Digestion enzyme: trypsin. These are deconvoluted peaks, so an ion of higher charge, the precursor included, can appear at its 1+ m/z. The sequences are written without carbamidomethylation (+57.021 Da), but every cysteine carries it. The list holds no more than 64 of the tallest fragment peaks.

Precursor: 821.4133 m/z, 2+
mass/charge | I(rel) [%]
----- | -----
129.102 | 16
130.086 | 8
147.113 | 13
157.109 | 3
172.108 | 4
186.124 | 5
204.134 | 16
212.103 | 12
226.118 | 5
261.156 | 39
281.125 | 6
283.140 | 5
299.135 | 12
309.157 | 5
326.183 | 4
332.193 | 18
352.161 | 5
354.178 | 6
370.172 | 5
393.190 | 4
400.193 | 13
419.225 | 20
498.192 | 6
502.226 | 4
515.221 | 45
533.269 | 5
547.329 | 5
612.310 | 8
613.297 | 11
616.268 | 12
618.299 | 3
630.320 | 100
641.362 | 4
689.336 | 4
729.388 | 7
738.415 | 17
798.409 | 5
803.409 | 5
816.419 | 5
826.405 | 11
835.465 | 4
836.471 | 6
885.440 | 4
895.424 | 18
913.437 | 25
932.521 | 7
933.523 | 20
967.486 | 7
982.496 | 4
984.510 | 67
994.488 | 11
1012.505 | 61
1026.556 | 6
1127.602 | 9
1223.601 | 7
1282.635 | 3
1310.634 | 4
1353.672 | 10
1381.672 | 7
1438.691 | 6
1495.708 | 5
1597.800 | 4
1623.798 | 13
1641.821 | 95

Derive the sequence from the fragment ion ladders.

The precursor at m/z 821.4133, charge 2+, has a neutral mass of 1640.812 Da.

y ladder, starting at 19.018 for water plus a proton, read from the C-terminus:
y1 147.113: +128.095 = K
y2 204.134: +57.021 = G
y3 261.156: +57.022 = G
y4 332.193: +71.037 = A
y5 419.225: +87.032 = S
y6 533.269: +114.044 = N
y7 630.320: +97.051 = P
y8 729.388: +99.068 = V
y9 816.419: +87.031 = S
y11 1026.556: +210.137 = a mass that would fit L/I + P
y12 1127.602: +101.046 = T
Intact peptide (MH+) less the final y ion: 514.22 = unidentified residues

b series | from N-terminus | start H+ (1.007):
b ion 400.193: +399.186 = unidentified residues
b ion 515.221: +115.028 = D
b ion 616.268: +101.047 = T
b ion 826.405: +210.137 = a mass that would fit L/I + P
b ion 913.437: +87.032 = S
b ion 1012.505: +99.068 = V
b ion 1223.601: +211.096 = a mass that would fit N + P
b ion 1310.634: +87.033 = S
b ion 1381.672: +71.038 = A
b ion 1438.691: +57.019 = G
b ion 1495.708: +57.017 = G
From the last b ion to the whole peptide (MH+, less water): 128.10 = K

These singly charged ions give only part of the sequence: {399.186}DT{210.137}SVPNSAGGK.

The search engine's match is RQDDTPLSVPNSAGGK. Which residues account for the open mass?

399.186 Da is RQD, whose residues add up to 399.187.
210.137 Da is PL, whose residues add up to 210.137.
Calculated mass 1640.812 Da; observed 1640.812 Da.

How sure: 99%
Explained peaks:
y1-H2O: 129.102
y1-NH3: 130.086
y1: 147.113
y2-H2O: 186.124
y2: 204.134
internal-PN: 212.103
y3: 261.156
internal-PNS-H2O: 281.125
internal-PNS: 299.135
y4: 332.193
internal-PNSA: 370.172
b3: 400.193
y5: 419.225
b4-NH3: 498.192
b4: 515.221
y6: 533.269
b11 2+: 612.310
y7-NH3: 613.297
b5: 616.268
y7: 630.320
y8: 729.388
y9-H2O: 798.409
y9: 816.419
b7: 826.405
a8: 885.440
b8-H2O: 895.424
b8: 913.437
a9: 984.510
b9-H2O: 994.488
b9: 1012.505
y11: 1026.556
y12: 1127.602
b11: 1223.601
a12: 1282.635
b12: 1310.634
a13: 1353.672
b13: 1381.672
b14: 1438.691
b15: 1495.708
p: 1641.821